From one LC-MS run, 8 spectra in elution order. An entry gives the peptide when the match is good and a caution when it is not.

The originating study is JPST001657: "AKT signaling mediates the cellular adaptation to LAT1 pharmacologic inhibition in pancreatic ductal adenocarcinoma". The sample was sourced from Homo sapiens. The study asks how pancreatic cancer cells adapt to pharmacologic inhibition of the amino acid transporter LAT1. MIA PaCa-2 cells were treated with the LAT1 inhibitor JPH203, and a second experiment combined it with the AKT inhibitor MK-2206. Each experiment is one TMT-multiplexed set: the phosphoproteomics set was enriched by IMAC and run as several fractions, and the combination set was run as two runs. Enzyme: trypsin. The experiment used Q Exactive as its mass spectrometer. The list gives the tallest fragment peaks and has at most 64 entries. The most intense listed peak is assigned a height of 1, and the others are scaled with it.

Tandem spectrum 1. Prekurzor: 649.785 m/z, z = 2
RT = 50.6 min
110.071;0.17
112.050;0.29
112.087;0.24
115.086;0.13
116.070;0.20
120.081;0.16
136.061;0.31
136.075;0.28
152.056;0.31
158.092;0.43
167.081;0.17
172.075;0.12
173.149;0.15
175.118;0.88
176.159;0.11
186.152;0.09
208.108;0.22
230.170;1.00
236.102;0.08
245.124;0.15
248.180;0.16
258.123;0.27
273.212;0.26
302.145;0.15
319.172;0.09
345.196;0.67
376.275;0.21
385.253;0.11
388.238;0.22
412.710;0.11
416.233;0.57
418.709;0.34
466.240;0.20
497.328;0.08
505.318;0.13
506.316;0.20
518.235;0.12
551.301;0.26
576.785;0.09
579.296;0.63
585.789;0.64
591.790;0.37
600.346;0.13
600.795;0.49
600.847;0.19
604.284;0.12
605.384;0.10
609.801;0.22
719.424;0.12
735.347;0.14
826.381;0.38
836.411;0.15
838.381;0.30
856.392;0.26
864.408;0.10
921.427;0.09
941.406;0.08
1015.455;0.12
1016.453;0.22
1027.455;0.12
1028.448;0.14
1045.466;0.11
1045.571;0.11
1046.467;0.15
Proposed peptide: [TMT6plex]-DAYSS[Phospho]FGSR - 0.80; else [TMT6plex]-DAYS[Phospho]SFGSR - 0.15
Peak assignments (best match): {"intact tag": 230.17, "y1": 175.12, "b1": 345.20, "b3": 579.30, "b2": 416.23, "prec-H3PO4²⁺": 600.80, "y1-NH3": 158.09, "immonium Y": 136.08, "a3": 551.30, "y8-H3PO4": 856.39, "immonium R-NH3": 112.09, "a2": 388.24, "y4": 466.24, "immonium F": 120.08, "y2-NH3": 245.12, "y3-NH3": 302.15, "b5-H3PO4": 735.35, "y3": 319.17}

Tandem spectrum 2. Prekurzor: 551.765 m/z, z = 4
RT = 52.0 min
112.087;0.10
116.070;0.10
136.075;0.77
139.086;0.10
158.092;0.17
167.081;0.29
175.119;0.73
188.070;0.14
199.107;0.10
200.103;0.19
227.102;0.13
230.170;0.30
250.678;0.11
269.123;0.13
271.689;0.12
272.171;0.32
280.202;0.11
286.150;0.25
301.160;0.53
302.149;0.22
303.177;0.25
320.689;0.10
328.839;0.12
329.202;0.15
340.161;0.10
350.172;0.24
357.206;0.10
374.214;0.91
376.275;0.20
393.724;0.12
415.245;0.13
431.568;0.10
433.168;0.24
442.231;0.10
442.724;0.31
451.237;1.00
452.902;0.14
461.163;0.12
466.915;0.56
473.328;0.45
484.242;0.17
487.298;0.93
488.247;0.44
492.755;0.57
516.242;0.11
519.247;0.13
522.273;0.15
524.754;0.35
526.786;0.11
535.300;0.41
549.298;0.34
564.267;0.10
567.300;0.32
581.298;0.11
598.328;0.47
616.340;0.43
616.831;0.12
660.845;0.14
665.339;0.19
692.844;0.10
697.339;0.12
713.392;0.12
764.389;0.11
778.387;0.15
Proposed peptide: [TMT6plex]-RRDEDM[Oxidation]LYS[Phospho]PELAQR - 0.99
Share of listed intensity explained: 56%
Peak assignments: {"b5²⁺": 451.24, "y4": 487.30, "y3": 374.21, "immonium Y": 136.08, "y1": 175.12, "b5³⁺": 301.16, "y5-H2O": 598.33, "y5": 616.34, "b6²⁺": 524.75, "b5-NH3²⁺": 442.72, "intact tag": 230.17, "y2": 303.18, "y2-NH3": 286.15, "b6³⁺": 350.17, "int. AQ": 200.10, "y1-NH3": 158.09, "b3²⁺": 329.20, "int. PE": 227.10, "y6": 713.39, "b9-H3PO4²⁺": 697.34, "b4²⁺": 393.72, "b2²⁺": 271.69, "b7²⁺": 581.30, "b6-NH3²⁺": 516.24, "immonium R-NH3": 112.09, "b5-H2O²⁺": 442.23, "b3-NH3²⁺": 320.69, "int. PE-CO": 199.11}

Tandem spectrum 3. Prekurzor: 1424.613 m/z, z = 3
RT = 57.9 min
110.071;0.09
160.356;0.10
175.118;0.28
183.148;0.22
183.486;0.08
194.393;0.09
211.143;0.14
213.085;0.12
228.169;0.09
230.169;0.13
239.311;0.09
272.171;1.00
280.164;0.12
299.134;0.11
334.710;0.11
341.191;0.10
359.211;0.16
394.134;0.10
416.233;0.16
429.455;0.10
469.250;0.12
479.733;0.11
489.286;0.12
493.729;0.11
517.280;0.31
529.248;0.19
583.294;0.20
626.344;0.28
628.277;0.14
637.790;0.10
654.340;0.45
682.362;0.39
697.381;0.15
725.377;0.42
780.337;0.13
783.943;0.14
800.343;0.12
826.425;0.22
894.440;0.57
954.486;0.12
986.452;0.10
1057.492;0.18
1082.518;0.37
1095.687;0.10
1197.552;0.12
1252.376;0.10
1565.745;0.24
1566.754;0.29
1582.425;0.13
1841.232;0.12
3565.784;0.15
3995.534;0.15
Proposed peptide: [TMT6plex]-EGTHATC[Carbamidomethyl]ASEEGGTESSESGSSLQPLSADSTPDVNQS[Phospho]PR - 0.90
Share of listed intensity explained: 78%
Peak assignments: {"y2": 272.17, "y8-H3PO4": 894.44, "b4": 654.34, "b5": 725.38, "y6-H3PO4": 682.36, "y10-H3PO4": 1082.52, "b3": 517.28, "y15-H3PO4 13C": 1566.75, "a4": 626.34, "y1": 175.12, "y15-H3PO4": 1565.75, "int. PL-CO": 183.15, "b6": 826.43, "y5-H3PO4": 583.29, "b8²⁺": 529.25, "b8": 1057.49, "b2": 416.23, "b1": 359.21, "a5": 697.38, "b10-H2O²⁺": 628.28, "int. PL": 211.14, "intact tag": 230.17, "y6": 780.34, "int. PD": 213.09, "b14-H2O²⁺": 800.34, "a3": 489.29, "y4-H3PO4": 469.25, "y11-H3PO4": 1197.55, "b7²⁺": 493.73, "b7": 986.45, "y3-H3PO4": 341.19, "immonium H": 110.07}

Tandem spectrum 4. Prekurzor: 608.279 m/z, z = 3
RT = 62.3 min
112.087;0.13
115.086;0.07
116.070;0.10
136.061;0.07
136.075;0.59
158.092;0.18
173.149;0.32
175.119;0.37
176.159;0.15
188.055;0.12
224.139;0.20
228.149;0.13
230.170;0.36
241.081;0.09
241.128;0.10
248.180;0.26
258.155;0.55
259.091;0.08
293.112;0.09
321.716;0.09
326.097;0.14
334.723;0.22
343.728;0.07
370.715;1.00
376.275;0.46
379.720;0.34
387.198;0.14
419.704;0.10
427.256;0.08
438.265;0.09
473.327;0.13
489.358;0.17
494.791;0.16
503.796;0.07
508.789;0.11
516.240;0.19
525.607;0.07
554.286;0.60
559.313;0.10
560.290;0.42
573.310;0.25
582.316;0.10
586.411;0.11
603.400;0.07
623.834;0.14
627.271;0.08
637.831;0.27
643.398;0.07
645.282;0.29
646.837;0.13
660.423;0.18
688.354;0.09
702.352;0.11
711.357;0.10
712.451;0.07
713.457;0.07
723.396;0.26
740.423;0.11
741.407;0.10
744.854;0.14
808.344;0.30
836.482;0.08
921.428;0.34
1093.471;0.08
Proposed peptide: [TMT6plex]-S[Phospho]RLGDLYEEEM[Oxidation]R - 0.98
Share of listed intensity explained: 46%
Peak assignments: {"b5-H3PO4²⁺": 370.72, "immonium Y": 136.08, "y2-CH4SO": 258.16, "y1": 175.12, "intact tag": 230.17, "y7-CH4SO": 921.43, "y6-CH4SO": 808.34, "y5-CH4SO": 645.28, "b9-H3PO4²⁺": 637.83, "b8-H3PO4²⁺": 573.31, "y4-CH4SO": 516.24, "y1-NH3": 158.09, "y3-CH4SO": 387.20, "immonium R-NH3": 112.09, "b2-H3PO4²⁺": 228.15, "b7-H3PO4²⁺": 508.79, "b10-H3PO4²⁺": 702.35, "b5-H3PO4": 740.42, "b5²⁺": 419.70, "y10-NH3²⁺": 627.27, "b6-H3PO4²⁺": 427.26}

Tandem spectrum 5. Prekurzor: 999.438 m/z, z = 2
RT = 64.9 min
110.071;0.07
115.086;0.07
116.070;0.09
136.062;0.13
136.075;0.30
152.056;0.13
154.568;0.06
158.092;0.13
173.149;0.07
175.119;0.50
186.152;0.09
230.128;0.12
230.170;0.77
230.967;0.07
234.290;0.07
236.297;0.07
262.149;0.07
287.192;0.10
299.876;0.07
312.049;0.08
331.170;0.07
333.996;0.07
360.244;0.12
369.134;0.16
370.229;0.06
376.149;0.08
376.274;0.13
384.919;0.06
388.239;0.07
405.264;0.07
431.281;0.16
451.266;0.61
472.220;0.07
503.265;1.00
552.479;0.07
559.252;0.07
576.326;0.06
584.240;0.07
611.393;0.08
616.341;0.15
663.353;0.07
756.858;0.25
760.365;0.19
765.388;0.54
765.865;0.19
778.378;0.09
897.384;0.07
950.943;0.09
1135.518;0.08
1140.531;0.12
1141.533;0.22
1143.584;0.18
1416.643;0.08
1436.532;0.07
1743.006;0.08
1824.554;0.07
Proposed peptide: [TMT6plex]-GTDIMY[Phospho]TGTLDC[Carbamidomethyl]WR - 0.45; else [TMT6plex]-GTDIMYT[Phospho]GTLDC[Carbamidomethyl]WR - 0.30; else [TMT6plex]-GTDIMYTGT[Phospho]LDC[Carbamidomethyl]WR - 0.10
Peak assignments (best match): {"b3": 503.27, "intact tag": 230.17, "y1": 175.12, "immonium Y": 136.08, "y1-NH3": 158.09, "a2": 360.24, "b1": 287.19, "b2": 388.24, "b2-H2O": 370.23}

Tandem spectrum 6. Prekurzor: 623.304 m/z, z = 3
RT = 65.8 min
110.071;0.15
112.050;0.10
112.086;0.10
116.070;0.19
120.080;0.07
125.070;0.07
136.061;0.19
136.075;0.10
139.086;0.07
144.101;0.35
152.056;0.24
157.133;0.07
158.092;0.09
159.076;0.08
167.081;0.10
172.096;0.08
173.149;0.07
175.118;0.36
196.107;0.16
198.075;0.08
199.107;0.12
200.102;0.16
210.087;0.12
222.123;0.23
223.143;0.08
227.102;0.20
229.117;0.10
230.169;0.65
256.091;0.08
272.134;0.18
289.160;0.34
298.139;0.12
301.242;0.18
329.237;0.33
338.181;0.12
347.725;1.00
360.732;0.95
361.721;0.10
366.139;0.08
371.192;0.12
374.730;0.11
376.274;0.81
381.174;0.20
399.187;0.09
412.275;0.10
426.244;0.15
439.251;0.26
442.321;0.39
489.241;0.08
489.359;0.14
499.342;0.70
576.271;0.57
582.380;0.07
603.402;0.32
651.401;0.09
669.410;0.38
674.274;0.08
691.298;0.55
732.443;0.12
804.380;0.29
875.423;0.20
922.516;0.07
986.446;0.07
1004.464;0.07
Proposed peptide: [TMT6plex]-VLGTS[Phospho]PEAIDSAENR - 0.70; else [TMT6plex]-VLGT[Phospho]SPEAIDSAENR - 0.25
Peak assignments (best match): {"b3": 499.34, "intact tag": 230.17, "y5": 576.27, "y6": 691.30, "b2": 442.32, "b5-H3PO4": 669.41, "y1": 175.12, "y2": 289.16, "b1": 329.24, "y7": 804.38, "y8": 875.42, "a1": 301.24, "y2-NH3": 272.13, "int. PEA": 298.14, "immonium R-NH3": 112.09, "y1-NH3": 158.09, "y6-NH3": 674.27, "y4": 489.24, "y9-H2O": 986.45, "b4-H2O": 582.38, "y9": 1004.46}

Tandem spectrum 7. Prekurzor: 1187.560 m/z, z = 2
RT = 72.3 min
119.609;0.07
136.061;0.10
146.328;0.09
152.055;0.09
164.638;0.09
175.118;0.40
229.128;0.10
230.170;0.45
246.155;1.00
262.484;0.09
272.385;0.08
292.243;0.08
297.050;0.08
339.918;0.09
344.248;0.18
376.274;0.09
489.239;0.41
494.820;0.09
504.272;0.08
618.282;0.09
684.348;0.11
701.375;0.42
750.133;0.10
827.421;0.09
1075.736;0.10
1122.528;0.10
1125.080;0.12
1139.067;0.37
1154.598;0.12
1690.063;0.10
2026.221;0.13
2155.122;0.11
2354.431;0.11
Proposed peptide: [TMT6plex]-RAEDGS[Phospho]VIDYELIDQDAR - 0.90
Share of listed intensity explained: 57%
Peak assignments: {"y2": 246.16, "intact tag": 230.17, "b4": 701.38, "y4": 489.24, "y1": 175.12, "b9-H3PO4": 1154.60, "b4-NH3": 684.35, "y2-NH3": 229.13, "y9": 1122.53, "b9-NH3²⁺": 618.28, "b6-H3PO4": 827.42}

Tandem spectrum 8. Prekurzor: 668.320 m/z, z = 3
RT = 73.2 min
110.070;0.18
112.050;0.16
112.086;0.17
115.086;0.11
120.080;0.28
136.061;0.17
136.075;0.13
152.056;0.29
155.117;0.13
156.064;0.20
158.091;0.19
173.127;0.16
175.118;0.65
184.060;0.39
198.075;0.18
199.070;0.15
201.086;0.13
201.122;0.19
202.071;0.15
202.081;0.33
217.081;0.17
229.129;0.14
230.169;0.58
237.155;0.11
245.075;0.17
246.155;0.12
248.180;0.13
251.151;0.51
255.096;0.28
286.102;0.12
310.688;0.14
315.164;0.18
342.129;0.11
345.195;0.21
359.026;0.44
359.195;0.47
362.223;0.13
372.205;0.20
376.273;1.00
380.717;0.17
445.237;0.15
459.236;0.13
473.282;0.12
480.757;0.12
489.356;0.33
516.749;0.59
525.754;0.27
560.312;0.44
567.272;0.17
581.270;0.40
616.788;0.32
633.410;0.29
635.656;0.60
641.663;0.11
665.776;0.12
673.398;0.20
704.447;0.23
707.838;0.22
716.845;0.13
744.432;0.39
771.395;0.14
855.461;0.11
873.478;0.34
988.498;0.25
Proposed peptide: [TMT6plex]-DRFS[Phospho]AEDEALSNIAR - 0.99
Share of listed intensity explained: 55%
Peak assignments: {"y1": 175.12, "prec-H3PO4³⁺": 635.66, "b7-H3PO4²⁺": 516.75, "intact tag": 230.17, "b2²⁺": 251.15, "b4-H3PO4²⁺": 359.20, "y5": 560.31, "b8-H3PO4²⁺": 581.27, "y7": 744.43, "y8": 873.48, "int. SN": 202.08, "b9-H3PO4²⁺": 616.79, "immonium F": 120.08, "y9": 988.50, "b1": 345.20, "y6": 673.40, "int. LS": 201.12, "y1-NH3": 158.09, "int. LSN": 315.16, "immonium R-NH3": 112.09, "int. ED": 245.08, "int. ED-CO": 217.08, "int. LS-CO": 173.13, "y2-NH3": 229.13, "int. AE": 201.09, "b11-H3PO4²⁺": 716.85, "b6-H3PO4²⁺": 459.24, "b9²⁺": 665.78, "y2": 246.16, "y4": 473.28, "y8-H2O": 855.46}